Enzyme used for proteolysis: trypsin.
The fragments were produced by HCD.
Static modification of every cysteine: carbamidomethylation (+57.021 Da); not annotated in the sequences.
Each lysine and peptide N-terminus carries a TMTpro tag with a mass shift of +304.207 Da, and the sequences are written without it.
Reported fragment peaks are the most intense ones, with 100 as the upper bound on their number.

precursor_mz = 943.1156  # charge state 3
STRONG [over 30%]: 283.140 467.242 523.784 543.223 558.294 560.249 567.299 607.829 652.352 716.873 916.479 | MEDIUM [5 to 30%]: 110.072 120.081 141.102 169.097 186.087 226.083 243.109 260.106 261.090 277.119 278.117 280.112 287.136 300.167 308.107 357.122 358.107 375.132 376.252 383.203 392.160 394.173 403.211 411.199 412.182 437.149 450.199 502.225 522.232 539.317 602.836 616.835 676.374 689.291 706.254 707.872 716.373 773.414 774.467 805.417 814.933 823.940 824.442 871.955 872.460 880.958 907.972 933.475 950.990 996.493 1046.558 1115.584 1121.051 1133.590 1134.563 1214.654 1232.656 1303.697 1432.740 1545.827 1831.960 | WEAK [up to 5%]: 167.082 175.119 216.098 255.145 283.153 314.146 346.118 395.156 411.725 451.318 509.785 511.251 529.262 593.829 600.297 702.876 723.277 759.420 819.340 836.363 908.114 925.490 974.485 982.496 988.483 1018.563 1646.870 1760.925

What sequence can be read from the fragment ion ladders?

In neutral form, the 3+ precursor at m/z 943.1156 has a mass of 2826.325 Da.

From a start of water plus a proton (19.018), the y ions read from the C-terminal end:
y2 278.117: +259.099 = perhaps C(+57.02) + V, or M + Q (order unknown)
y3 392.160: +114.043 = N
y5 560.249: +168.089 = perhaps A + P (order unknown)
y6 689.291: +129.042 = E
y7 836.363: +147.072 = F
MH+ - last y ion: 1990.97 = residues left unassigned

We read the b series from the N-terminus, starting from a proton (1.007):
b1 376.252: +375.245 = A with the terminal +304.21
b2 539.317: +163.065 = Y
b3 676.374: +137.057 = H
b4 805.417: +129.043 = E
b5 933.475: +128.058 = Q
b6 1046.558: +113.083 = L/I
b7 1133.590: +87.032 = S
b8 1232.656: +99.066 = V
b9 1303.697: +71.041 = A
b10 1432.740: +129.043 = E
b11 1545.827: +113.087 = L/I
b12 1646.870: +101.043 = T
b13 1760.925: +114.055 = N
b14 1831.960: +71.035 = A

Between the cleavages of b 1831.960 and y 836.363, by the precursor mass: 160.02 = C(+57.02)

What the steps support is AYHEQLSVAELTNACFE[168.089]N[259.099]; they leave the rest open. Read L as L or I.

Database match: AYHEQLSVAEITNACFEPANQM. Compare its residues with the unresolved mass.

The gap of 168.089 is PA, calculated 168.090.
The gap of 259.099 is QM, calculated 259.099.
Whole peptide: calculated 2826.328 Da, measured 2826.325.

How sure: 99%
Annotated peaks: 278.117 y2; 392.160 y3; 560.249 y5; 689.291 y6; 836.363 y7; 376.252 b1; 539.317 b2; 676.374 b3; 805.417 b4; 403.211 b4²⁺; 933.475 b5; 467.242 b5²⁺; 1046.558 b6; 523.784 b6²⁺; 1133.590 b7; 567.299 b7²⁺; 1232.656 b8; 616.835 b8²⁺; 1303.697 b9; 652.352 b9²⁺; 1432.740 b10; 716.873 b10²⁺; 1545.827 b11; 773.414 b11²⁺; 1646.870 b12; 823.940 b12²⁺; 1760.925 b13; 880.958 b13²⁺; 1831.960 b14; 916.479 b14²⁺; 996.493 b15²⁺; 260.106 y2-H2O; 261.090 y2-NH3; 375.132 y3-NH3; 543.223 y5-NH3; 819.340 y7-NH3; 1115.584 b7-H2O; 558.294 b7-H2O²⁺; 1214.654 b8-H2O; 607.829 b8-H2O²⁺; 707.872 b10-H2O²⁺; 814.933 b12-H2O²⁺; 871.955 b13-H2O²⁺; 907.972 b14-NH3²⁺; 1018.563 a6; 141.102 internal PA-CO; 169.097 internal PA; 186.087 internal NA; 216.098 internal TN; 243.109 internal NQ; 277.119 internal FE; 280.112 internal CF-CO; 283.140 internal PAN; 287.136 internal TNA; 308.107 internal CF; 314.146 internal ANQ; 346.118 internal NAC; 411.199 internal PANQ; 412.182 internal EPAN; 437.149 internal CFE; 110.072 imm(H); 120.081 imm(F); 824.442 b12²⁺ isotope; 872.460 b13-H2O²⁺ isotope